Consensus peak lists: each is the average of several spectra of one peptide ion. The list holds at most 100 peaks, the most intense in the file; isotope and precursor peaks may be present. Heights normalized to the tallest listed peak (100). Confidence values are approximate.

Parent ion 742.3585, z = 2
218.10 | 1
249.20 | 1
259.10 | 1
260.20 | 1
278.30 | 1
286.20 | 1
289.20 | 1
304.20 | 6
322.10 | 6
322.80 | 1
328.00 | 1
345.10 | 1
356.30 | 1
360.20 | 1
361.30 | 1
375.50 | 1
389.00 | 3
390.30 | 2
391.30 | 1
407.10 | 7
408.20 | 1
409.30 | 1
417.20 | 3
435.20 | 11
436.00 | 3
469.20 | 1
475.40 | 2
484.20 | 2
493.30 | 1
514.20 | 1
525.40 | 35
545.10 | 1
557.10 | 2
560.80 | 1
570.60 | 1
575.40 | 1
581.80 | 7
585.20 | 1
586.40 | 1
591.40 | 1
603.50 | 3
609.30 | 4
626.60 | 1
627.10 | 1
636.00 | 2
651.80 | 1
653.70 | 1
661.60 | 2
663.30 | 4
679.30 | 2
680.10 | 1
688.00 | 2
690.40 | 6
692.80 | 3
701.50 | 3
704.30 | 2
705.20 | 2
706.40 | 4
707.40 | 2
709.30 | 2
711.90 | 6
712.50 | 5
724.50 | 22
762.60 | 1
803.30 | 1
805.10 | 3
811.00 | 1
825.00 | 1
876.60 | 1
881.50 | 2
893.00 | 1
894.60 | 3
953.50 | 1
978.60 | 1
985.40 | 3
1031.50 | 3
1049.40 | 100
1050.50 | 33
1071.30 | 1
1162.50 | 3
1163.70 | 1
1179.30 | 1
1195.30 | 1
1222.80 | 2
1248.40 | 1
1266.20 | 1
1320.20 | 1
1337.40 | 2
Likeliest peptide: GTYIPM(ox)TTQDAAAK, secure
Formula: C63H102N16O23S
Calculated monoisotopic mass: 1482.7024 Da
Intensity explained: 63%
Bonds covered: 5 of 13
Stretches of unproven order: G1-T2, P5-T8, D10-K14
Interpreted peaks: 304.20 b3-H2O, 322.10 b3, 407.10 a4, 417.20 b4-H2O, 435.20 b4, 475.40 y5, 525.40 y10^2, 581.80 y11^2, 663.30 y12^2, 881.50 b8, 1031.50 y10-H2O, 1049.40 y10, 1050.50 y10 13C, 1162.50 y11, 1163.70 y11 13C

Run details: The biological material was derived from Schizosaccharomyces pombe. Acquired with CID fragmentation. Fragment tolerance: 0.5 m/z.